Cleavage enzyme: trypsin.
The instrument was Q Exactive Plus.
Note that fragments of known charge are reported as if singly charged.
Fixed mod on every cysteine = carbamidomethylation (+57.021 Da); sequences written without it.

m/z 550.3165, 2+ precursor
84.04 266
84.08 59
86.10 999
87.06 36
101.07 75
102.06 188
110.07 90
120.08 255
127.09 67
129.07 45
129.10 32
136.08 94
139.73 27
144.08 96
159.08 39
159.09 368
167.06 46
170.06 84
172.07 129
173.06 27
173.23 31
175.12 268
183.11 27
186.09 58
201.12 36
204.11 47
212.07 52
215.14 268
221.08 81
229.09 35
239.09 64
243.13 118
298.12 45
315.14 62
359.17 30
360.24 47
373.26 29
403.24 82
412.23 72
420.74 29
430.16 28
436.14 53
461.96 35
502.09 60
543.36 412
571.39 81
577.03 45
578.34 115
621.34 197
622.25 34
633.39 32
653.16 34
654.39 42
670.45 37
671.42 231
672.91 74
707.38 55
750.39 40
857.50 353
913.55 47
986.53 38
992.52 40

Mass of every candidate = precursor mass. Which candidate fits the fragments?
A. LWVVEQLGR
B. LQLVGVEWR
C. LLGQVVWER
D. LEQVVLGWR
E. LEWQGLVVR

Which one? E, LEWQGLVVR. Series b and y, matched ions: 2 for A, 2 for B, 2 for C, 4 for D and 7 for E.

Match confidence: very high
Assignments:
immonium E-H2O	84.04
immonium L/I	86.10
immonium Q	101.07
immonium E	102.06
immonium W	159.09
y1+	175.12
internal-QG	186.09
a2+	215.14
b2+	243.13
y3+	373.26
y7-NH3++	420.74
y5+	543.36
y6-NH3+	654.39
y6+	671.42
y7+	857.50
y8+	986.53